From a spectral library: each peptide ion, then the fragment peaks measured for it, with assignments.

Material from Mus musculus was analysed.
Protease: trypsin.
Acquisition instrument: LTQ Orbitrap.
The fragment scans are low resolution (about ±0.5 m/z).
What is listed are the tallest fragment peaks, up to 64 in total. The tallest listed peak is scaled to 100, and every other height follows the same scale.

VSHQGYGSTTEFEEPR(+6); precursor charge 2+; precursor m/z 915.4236
[278.08,9] y2,
[407.35,8] y3,
[424.45,7] a4,
[452.31,7] b4,
[492.24,15] b5-NH3,
[500.51,5],
[528.15,9],
[536.35,9] y4,
[545.38,12],
[546.23,20],
[563.18,25],
[653.42,9],
[659.32,7],
[672.43,19] b6,
[676.41,5],
[683.30,18] y5,
[727.64,5],
[729.29,9] b7,
[744.99,8] y13-H2O 2+,
[753.69,11],
[768.30,6],
[770.54,14],
[771.55,10],
[776.83,5],
[804.88,21],
[812.45,8] y6,
[813.31,10],
[816.57,6] b8,
[821.32,6],
[822.50,92] y14 2+,
[824.66,6],
[825.41,5],
[841.26,6],
[842.47,22],
[843.51,23],
[850.24,7],
[862.52,7],
[865.93,19] y15 2+,
[869.75,9],
[870.60,10],
[871.49,14],
[872.40,13],
[878.63,5],
[879.36,10],
[884.50,7],
[888.60,9],
[896.58,22] y7-NH3,
[897.53,100],
[898.65,8],
[905.58,23],
[906.48,36] precursor-H2O 2+,
[907.14,9],
[1014.56,10] y8,
[1101.66,16] y9,
[1147.57,11] b11,
[1158.52,50] y10,
[1321.75,16] y11,
[1378.63,69] y12,
[1379.62,6] y12 13C,
[1423.78,13] b13,
[1489.84,13] y13-NH3,
[1506.85,15] y13,
[1552.50,39] b14,
[1553.60,9] b14 13C
Match probability: 0.99